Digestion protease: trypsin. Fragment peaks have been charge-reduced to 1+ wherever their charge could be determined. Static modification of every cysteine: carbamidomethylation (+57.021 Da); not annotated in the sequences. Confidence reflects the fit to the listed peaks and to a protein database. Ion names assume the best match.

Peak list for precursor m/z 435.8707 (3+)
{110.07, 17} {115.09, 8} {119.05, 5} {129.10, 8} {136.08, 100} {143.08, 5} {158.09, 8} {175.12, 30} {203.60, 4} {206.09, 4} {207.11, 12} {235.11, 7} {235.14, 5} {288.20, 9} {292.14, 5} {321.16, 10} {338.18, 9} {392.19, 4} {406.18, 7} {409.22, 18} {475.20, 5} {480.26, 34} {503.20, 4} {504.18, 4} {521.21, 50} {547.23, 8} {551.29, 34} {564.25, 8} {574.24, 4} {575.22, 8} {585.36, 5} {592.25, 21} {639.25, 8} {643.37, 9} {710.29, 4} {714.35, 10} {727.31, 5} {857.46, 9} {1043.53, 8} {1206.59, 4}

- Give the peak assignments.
  175.12 y1+ +R
338.18 y2+ +Y
409.22 y3+ +A
480.26 y4+ +A
551.29 y5+ +A
714.35 y6+ +Y
292.14 b3+ +PGH
406.18 b4+ +N
203.60 b4++
521.21 b5+ +D
592.25 b6+ +A
158.09 y1-NH3+
321.16 y2-NH3+
392.19 y3-NH3+
503.20 b5-H2O+
504.18 b5-NH3+
574.24 b6-H2O+
575.22 b6-NH3+
564.25 a6+
115.09 int(AA-CO)
143.08 int(AA)
207.11 int(AY-CO)
235.11 int(AY)
110.07 immonium H
136.08 immonium Y

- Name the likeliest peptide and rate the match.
  PGHNDAYAAAYR
Posterior probability: 99%

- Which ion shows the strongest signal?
  It is immonium Y at m/z 136.08: the immonium ion of tyrosine.